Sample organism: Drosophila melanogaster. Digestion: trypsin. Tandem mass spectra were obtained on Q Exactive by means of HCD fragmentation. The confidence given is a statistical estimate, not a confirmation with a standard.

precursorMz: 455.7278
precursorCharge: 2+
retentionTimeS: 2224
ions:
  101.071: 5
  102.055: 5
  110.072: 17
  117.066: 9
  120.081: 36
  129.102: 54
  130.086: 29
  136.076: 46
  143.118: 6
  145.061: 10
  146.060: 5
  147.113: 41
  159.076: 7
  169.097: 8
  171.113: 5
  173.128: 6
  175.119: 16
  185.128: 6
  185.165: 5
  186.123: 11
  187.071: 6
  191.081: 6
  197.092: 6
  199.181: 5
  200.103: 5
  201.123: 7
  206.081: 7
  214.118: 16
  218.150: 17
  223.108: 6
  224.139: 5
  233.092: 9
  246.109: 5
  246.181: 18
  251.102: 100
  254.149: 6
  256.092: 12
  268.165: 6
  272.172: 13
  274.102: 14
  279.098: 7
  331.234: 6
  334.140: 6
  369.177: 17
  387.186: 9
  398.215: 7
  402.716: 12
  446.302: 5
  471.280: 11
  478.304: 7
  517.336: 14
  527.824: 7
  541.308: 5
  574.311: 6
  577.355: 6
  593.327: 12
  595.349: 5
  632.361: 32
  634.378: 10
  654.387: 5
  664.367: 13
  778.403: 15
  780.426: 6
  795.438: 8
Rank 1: DYDASLVK
Estimated probability: 99%
Mods: none; Theoretical neutral mass: 909.4444 Da; Error: -3.6 ppm; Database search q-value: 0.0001; Protein match: ATP-dependent RNA helicase (cg9143, Q6NQY9); Residues: 58-65; Measured neutral mass: 909.441 Da; Order not fixed by the main ion series: S5-L6
Assigned peaks: [(129.10, "y1-H2O+"), (130.09, "y1-NH3+"), (136.08, "Y immonium"), (147.11, "y1+"), (246.18, "y2+"), (251.10, "a2+"), (256.09, "DAS-H2O internal"), (274.10, "DAS internal"), (279.10, "b2+"), (387.19, "DASL internal"), (398.22, "y7++"), (446.30, "y4+"), (517.34, "y5+"), (632.36, "y6+"), (778.40, "y7-NH3+")]